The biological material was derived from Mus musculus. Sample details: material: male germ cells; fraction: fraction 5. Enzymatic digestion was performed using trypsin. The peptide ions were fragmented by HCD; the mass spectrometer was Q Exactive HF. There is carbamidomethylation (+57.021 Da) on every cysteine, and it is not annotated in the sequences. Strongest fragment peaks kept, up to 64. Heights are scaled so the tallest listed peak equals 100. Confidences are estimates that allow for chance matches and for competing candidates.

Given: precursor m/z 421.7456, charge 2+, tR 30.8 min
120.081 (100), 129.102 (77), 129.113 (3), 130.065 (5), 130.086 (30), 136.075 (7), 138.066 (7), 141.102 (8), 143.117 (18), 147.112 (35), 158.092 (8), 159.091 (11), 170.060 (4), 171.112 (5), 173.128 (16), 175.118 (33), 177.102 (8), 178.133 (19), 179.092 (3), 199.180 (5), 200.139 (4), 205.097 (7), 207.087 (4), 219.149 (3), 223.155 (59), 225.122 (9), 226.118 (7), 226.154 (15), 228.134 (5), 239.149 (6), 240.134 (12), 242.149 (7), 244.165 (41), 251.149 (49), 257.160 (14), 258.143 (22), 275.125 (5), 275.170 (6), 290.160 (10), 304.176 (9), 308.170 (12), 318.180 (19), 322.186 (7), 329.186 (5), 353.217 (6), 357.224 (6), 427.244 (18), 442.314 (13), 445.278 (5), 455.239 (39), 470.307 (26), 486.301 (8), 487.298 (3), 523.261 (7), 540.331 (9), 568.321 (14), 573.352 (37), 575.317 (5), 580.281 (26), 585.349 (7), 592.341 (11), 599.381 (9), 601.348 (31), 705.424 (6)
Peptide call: HLGFLQK (99%)
Modified residues: none; Calculated mass: 841.4810 Da; Precursor error: -5.2 ppm; Bonds covered: 6 of 6; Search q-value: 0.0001; Organism: Mus musculus
Annotation: 120.08: imm F; 129.10: y1-H2O; 130.09: y1-NH3; 147.11: y1; 223.16: a2; 251.15: b2; 257.16: y2-H2O; 258.14: y2-NH3; 275.17: y2; 290.16: b3-H2O; 308.17: b3; 318.18: int. LGF; 353.22: y6^2; 427.24: a4; 455.24: b4; 568.32: b5; 575.32: y5-NH3; 592.34: y5; 705.42: y6